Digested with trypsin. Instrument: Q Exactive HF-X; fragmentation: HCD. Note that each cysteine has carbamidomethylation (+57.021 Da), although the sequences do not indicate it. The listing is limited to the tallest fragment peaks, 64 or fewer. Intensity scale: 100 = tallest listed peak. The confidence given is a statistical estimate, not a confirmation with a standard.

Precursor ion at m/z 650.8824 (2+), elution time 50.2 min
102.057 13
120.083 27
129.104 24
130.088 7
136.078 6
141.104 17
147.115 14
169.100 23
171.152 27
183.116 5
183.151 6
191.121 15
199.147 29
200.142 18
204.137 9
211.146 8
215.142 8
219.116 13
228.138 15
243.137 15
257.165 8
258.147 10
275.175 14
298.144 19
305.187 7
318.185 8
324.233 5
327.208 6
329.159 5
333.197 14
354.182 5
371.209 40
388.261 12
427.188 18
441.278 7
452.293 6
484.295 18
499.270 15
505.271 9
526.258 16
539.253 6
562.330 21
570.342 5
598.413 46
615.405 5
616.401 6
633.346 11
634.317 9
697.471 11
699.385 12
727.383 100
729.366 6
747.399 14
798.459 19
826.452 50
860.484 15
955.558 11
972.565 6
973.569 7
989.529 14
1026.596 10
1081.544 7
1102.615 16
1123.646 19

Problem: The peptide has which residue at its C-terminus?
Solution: K, that is, lysine.

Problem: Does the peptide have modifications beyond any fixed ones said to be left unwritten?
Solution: None to report.

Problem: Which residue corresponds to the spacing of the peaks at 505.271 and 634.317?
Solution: With a residue mass of 129.043, glutamate (E) matches the gap of 129.046.

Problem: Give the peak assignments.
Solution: 102.057 (imm E) | 129.104 (y1-18) | 130.088 (y1-17) | 147.115 (y1) | 171.152 (a2) | 199.147 (b2) | 257.165 (y2-18) | 258.147 (y2-17) | 275.175 (y2) | 441.278 (b4) | 505.271 (y4) | 634.317 (y5) | 747.399 (y6) | 860.484 (y7) | 989.529 (y8) | 1026.596 (b9) | 1102.615 (y9)

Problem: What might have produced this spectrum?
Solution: VVIEIIETEQK
Estimated probability: 99%
Other candidates: nothing close

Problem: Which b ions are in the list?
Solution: b2, b4 and b9.